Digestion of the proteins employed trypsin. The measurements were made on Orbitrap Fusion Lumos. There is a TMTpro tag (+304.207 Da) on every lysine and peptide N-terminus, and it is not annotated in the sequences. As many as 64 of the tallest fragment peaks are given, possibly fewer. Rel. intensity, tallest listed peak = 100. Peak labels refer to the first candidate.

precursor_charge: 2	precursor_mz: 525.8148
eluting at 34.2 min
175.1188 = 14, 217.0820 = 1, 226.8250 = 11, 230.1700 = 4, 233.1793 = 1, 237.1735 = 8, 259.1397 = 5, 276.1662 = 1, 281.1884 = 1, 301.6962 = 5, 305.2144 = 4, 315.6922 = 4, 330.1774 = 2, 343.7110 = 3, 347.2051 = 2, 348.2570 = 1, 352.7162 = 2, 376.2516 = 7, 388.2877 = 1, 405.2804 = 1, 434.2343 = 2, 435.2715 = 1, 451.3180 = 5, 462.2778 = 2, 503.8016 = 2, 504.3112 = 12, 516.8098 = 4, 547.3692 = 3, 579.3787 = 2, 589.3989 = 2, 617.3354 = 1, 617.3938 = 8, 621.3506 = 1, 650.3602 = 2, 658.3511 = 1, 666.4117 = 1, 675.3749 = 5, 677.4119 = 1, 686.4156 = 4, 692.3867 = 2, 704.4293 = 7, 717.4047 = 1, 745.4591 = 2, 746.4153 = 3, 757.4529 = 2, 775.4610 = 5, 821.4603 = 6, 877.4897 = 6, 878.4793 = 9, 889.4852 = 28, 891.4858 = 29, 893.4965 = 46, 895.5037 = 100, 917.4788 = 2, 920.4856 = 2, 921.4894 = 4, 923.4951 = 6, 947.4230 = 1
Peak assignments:
- y1, 175.1188
- y2-NH3, 259.1397
- y2, 276.1662
- tag ion, 305.2144
- y3-NH3, 330.1774
- y3, 347.2051
- a1, 348.2570
- b1, 376.2516
- y4, 434.2343
- b2, 504.3112
- precursor-H2O++, 516.8098
- a3, 589.3989
- b3, 617.3938
- y6-NH3, 658.3511
- y6, 675.3749
- b4-H2O, 686.4156
- b4, 704.4293
- b5-H2O, 757.4529
- b5, 775.4610
Candidate: AQLSATR - 0.99
Theoretical neutral mass: 1049.6154 Da
Precursor error: -0.3 ppm
Backbone bonds with an ion: 6 of 6
Precursor neutral mass: 1049.615 Da